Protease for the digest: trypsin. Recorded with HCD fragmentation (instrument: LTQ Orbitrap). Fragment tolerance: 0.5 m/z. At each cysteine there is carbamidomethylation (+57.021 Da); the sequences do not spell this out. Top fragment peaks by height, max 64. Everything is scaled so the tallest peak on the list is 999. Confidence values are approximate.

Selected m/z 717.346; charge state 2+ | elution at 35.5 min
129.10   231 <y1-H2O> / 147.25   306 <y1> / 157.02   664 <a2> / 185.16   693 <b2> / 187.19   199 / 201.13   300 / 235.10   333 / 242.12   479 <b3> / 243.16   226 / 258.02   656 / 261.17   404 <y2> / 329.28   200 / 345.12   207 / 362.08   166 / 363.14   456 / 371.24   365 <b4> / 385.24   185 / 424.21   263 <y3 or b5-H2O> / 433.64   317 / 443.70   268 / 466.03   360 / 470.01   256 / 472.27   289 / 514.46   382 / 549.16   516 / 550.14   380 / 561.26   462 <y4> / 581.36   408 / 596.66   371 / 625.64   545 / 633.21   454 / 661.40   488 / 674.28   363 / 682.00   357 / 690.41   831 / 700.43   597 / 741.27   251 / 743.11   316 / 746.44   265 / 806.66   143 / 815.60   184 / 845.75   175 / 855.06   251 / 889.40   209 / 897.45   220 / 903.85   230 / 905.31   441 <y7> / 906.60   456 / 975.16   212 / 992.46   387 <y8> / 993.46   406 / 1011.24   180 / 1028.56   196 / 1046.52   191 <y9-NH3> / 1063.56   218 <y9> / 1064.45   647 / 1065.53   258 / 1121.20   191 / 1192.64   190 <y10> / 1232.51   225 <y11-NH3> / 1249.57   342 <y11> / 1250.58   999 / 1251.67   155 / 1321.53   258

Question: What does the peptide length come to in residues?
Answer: Residues: 13.

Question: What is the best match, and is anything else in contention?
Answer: IAGEASCLAHYNK (near certain)

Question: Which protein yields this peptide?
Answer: Histone H2B (si:dkey-261m9.19, X1WDH8), residues 72 to 84.